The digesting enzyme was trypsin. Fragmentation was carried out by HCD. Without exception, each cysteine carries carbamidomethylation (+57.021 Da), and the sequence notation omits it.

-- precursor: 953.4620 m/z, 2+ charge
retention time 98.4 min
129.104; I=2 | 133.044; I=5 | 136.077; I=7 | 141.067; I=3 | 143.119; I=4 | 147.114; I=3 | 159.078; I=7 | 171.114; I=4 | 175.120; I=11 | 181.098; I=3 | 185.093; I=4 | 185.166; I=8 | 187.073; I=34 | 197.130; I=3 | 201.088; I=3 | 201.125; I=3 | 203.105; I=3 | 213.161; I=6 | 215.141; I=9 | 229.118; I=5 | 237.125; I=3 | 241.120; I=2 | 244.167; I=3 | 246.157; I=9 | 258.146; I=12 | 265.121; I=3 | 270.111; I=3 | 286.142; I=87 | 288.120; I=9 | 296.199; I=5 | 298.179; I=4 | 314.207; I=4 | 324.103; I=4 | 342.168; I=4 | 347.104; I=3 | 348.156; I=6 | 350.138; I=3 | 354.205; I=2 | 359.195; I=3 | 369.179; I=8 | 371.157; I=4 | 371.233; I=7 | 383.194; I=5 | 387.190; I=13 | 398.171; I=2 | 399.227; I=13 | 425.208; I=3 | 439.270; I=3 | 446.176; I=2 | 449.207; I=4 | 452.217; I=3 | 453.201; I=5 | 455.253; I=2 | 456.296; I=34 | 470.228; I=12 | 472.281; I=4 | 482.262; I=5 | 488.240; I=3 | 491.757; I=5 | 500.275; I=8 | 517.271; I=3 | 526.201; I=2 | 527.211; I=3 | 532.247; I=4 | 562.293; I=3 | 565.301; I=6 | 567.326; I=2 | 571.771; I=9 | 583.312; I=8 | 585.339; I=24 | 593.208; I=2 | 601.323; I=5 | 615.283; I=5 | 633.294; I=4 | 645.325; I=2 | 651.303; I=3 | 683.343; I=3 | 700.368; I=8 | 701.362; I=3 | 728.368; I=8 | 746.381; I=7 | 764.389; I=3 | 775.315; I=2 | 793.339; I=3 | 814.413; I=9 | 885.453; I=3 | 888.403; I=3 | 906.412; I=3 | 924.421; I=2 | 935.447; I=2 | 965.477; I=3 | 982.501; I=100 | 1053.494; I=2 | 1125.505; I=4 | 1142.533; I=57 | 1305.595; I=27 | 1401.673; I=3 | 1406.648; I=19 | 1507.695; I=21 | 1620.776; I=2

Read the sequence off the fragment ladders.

Precursor neutral mass is 1904.909 Da (m/z 953.4620, charge state 2+).

y fragments, read from the C-terminus, starting with one water and one proton (19.018):
y1 175.120: +156.102 = R
y2 246.157: +71.037 = A
y4 456.296: +210.139 = a gap that may be L/I + P (this step gives no order)
y5 585.339: +129.043 = E
y6 700.368: +115.029 = tentatively D
y7 814.413: +114.045 = N
y8 885.453: +71.040 = A
y9 982.501: +97.048 = P
y10 1142.533: +160.032 = C(+57.02)
y11 1305.595: +163.062 = Y
y12 1406.648: +101.053 = T
y13 1507.695: +101.047 = T
y14 1620.776: +113.081 = L/I
Subtract the last y ion from the whole peptide (MH+): 285.14 = a gap that may be E + R, or V + W (this step gives no order)

b series, N-terminal end first, starting from the mass of a proton (1.007):
b? 187.073: +186.066 = a gap that may be W, or A + D, or E + G (this step gives no order)
b? 286.142: +99.069 = V
b? 399.227: +113.085 = L/I
b? 500.275: +101.048 = T
b? 601.323: +101.048 = T
b? 764.389: +163.066 = Y
b? 924.421: +160.032 = C(+57.02)

What the steps support is [gap 186.066]VLTTYCPAN[gap 115.029]E[gap 210.139]AR; they leave the rest open. L = Leu or Ile.

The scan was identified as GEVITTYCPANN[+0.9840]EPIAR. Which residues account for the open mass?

GE accounts for the 186.066 gap (calc. 186.064).
N[+0.9840] accounts for the 115.029 gap (calc. 115.027).
PI accounts for the 210.139 gap (calc. 210.137).
Its calculated mass is 1904.894 Da, and the precursor gives 1904.909.

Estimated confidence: confident, 99%
Explained peaks: 133.044 C(cam) immonium; 136.077 Y immonium; 159.078 a2; 175.120 y1; 185.093 TT-H2O internal; 185.166 VI-CO internal; 187.073 b2; 197.130 IT-H2O internal; 201.125 EV-CO internal; 203.105 TT internal; 213.161 VI internal; 215.141 IT internal; 229.118 EV internal; 237.125 TY-CO internal; 246.157 y2; 258.146 a3; 265.121 TY internal; 286.142 b3; 296.199 VIT-H2O internal; 314.207 VIT internal; 324.103 YC internal; 371.233 a4; 398.171 PANN[+0.9840] internal; 399.227 b4; 439.270 y4-NH3; 456.296 y4; 472.281 a5; 482.262 b5-H2O; 491.757 y9++; 500.275 b5; 526.201 TTYC internal; 527.211 PANN[+0.9840]E internal; 567.326 y5-H2O; 571.771 y10++; 583.312 b6-H2O; 585.339 y5; 601.323 b6; 683.343 y6-NH3; 700.368 y6; 746.381 b7-H2O; 764.389 b7; 814.413 y7; 885.453 y8; 906.412 b8-H2O; 924.421 b8; 965.477 y9-NH3; 982.501 y9; 1125.505 y10-NH3; 1142.533 y10; 1305.595 y11; 1406.648 y12; 1507.695 y13; 1620.776 y14